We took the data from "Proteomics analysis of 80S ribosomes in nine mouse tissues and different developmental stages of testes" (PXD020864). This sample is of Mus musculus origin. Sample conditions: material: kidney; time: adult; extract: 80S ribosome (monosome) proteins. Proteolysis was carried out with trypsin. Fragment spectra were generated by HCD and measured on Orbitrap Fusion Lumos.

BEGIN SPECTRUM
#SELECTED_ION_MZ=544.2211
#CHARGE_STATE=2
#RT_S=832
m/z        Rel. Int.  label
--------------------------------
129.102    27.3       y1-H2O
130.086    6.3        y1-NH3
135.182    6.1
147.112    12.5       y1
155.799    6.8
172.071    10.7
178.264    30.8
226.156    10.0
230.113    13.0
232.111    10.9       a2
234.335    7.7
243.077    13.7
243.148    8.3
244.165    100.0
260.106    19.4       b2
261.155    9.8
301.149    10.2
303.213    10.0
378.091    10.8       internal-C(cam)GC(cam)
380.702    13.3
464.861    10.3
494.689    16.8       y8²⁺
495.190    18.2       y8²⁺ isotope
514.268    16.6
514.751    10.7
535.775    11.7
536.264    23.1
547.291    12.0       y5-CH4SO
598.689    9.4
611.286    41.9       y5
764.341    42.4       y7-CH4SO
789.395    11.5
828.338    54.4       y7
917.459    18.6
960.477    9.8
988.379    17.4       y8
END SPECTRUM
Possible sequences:
  VC(cam)GC(cam)PYGM(ox)K - 99%
Molecular formula: C44H70N12O14S3
Monoisotopic mass: 1086.4297 Da
Precursor mass error: -1.8 ppm
Bonds covered: 4 of 8
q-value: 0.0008
Source protein: Low-density lipoprotein receptor-related protein 2 (Lrp2, A2ARV4)